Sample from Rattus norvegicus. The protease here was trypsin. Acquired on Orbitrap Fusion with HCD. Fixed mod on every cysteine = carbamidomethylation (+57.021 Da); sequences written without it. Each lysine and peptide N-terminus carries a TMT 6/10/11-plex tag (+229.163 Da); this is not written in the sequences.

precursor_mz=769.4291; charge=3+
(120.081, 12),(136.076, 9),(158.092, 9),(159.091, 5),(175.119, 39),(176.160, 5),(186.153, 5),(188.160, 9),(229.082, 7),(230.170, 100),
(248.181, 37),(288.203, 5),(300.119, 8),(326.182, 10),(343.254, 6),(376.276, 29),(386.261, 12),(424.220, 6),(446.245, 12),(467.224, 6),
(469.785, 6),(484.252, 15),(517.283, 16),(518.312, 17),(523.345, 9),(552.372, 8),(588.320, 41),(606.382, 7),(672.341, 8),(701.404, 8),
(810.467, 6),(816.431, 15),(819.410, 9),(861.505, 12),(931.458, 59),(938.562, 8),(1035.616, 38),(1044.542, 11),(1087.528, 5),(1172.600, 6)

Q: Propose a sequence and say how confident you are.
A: SEAALDDLQVPPKPPDR (secure, 99%)

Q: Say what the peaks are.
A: tag ion 230.170; b(7) 931.458; b(4) 588.320; y(1) 175.119; y(7) 1035.616; y(7) 2+ 518.312; b(3) 517.283; y(4) 484.252; b(6) 816.431; b(2) 446.245; internal PPKPPD 861.505; b(8) 1044.542; y(1)-NH3 158.092; y(6) 938.562; internal PPK 552.372; b(5) 701.404; y(4)-NH3 467.224; b(9) 1172.600; y(6) 2+ 469.785

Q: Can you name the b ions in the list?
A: b2, b3, b4, b5, b6, b7, b8 and b9.

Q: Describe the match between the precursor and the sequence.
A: Theoretical m/z = 769.4301, thus error = -1.2 ppm.

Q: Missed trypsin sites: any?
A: Missed cleavages: none.